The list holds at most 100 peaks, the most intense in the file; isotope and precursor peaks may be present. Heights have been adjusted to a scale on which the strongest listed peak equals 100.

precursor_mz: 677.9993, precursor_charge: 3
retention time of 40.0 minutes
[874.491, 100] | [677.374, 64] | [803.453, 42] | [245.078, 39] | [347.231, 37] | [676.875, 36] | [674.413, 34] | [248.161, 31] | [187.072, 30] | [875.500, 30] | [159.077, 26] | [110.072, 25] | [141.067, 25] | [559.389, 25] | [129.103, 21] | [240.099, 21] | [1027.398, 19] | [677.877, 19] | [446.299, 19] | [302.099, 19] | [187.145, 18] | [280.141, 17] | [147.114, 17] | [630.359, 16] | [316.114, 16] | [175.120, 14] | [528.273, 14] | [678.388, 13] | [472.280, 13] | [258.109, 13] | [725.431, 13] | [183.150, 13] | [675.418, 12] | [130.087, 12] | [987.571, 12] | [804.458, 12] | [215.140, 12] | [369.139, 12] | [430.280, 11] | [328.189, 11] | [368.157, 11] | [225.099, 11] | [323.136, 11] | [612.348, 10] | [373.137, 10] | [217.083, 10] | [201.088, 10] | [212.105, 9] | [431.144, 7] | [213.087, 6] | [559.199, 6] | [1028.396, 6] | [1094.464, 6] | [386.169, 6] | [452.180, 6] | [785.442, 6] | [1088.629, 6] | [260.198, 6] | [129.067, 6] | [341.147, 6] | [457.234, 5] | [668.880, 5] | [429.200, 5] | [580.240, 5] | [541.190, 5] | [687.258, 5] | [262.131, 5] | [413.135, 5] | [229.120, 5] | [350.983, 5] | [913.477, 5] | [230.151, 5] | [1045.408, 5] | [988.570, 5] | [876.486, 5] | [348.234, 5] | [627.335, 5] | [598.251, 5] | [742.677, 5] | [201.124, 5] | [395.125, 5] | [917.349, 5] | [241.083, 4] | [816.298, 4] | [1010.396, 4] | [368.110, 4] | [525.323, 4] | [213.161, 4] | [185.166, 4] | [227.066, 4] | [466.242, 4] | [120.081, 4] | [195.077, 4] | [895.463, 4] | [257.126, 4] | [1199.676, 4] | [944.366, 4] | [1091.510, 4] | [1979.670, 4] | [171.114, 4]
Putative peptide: GEDEQQEQTIAEDLVVTK
How sure: 99%
Elemental formula: C84H138N22O36 | Monoisotopic mass: 2030.9644 Da | Precursor error: +5.7 ppm | Bond coverage: 16 of 17 | Protein match: Proliferation-associated protein 2G4 (PA2G4, Q9UQ80) | Organism: Homo sapiens | Observed mass: 2030.976 Da
Labelled peaks:
- y1-H2O, 129.103
- y1-NH3, 130.087
- y1, 147.114
- a2, 159.077
- int. LV-CO, 185.166
- b2, 187.072
- int. AE, 201.088
- int. VT, 201.124
- int. LV, 213.161
- y4-NH3++, 215.140
- int. ED-CO, 217.083
- int. ED-H2O, 227.066
- int. DL, 229.120
- y2-H2O, 230.151
- int. EQ-H2O, 240.099
- int. ED, 245.078
- y2, 248.161
- int. QQ, 257.126
- int. EQ, 258.109
- b3, 302.099
- int. AED, 316.114
- int. DLV, 328.189
- y3, 347.231
- y3 M+1, 348.234
- int. EQQ-H2O, 368.157
- int. DEQ, 373.137
- int. EQQ, 386.169
- b4-H2O, 413.135
- int. IAED, 429.200
- b4, 431.144
- y4, 446.299
- int. EDLV, 457.234
- b5-H2O, 541.190
- b5, 559.199
- y5, 559.389
- y6, 674.413
- y6 M+1, 675.418
- b6, 687.258
- y7-H2O, 785.442
- y7, 803.453
- y7 M+1, 804.458
- b7, 816.298
- y8, 874.491
- y8 M+1, 875.500
- b8, 944.366
- y9, 987.571
- y9 M+1, 988.570
- b9-H2O, 1027.398
- b9-H2O M+1, 1028.396
- b9, 1045.408
- y10, 1088.629
- y11-NH3, 1199.676

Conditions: Material from Homo sapiens was analysed. Fragmentation was done with HCD.